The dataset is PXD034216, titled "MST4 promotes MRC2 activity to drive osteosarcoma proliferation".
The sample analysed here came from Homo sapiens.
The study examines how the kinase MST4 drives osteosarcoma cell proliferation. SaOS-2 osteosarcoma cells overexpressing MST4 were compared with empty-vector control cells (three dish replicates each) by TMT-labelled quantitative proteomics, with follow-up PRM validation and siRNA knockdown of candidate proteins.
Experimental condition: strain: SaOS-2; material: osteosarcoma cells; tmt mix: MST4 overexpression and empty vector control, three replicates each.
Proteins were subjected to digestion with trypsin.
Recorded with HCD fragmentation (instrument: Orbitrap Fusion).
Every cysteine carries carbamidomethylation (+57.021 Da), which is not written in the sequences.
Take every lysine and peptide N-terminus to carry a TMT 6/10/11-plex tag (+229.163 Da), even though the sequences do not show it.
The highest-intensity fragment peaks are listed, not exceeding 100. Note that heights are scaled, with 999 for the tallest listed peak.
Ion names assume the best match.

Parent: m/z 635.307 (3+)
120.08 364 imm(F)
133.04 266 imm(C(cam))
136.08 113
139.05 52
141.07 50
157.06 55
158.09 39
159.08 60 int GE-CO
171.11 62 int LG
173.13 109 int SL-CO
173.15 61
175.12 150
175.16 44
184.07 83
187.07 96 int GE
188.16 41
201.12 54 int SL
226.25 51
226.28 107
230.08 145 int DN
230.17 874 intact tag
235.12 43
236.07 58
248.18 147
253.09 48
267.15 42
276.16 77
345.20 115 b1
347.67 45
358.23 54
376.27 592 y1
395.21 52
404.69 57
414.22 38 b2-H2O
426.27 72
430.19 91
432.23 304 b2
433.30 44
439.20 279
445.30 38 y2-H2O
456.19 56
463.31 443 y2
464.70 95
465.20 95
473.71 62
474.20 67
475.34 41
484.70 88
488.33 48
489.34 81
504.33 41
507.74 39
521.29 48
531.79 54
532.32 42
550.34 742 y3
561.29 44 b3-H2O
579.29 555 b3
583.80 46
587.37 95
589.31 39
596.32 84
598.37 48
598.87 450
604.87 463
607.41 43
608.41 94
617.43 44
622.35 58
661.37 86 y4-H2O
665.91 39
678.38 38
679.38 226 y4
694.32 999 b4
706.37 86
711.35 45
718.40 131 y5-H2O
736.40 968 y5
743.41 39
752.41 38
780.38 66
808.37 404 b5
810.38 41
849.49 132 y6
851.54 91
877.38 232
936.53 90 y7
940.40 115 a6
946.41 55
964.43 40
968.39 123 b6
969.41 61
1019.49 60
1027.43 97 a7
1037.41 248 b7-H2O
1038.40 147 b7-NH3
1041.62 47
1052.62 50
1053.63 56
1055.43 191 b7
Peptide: DSFDNCSLGESSK
Estimated probability: 99%
Also possible: nothing close
PTMs: only the fixed ones
Elemental formula: C73[13C]8H128N18[15N]2O30S
Intensity explained: 62%
Protein match: Telomere-associated protein RIF1 (RIF1, Q5UIP0)
Location: 1687-1699
Order taken from the database: none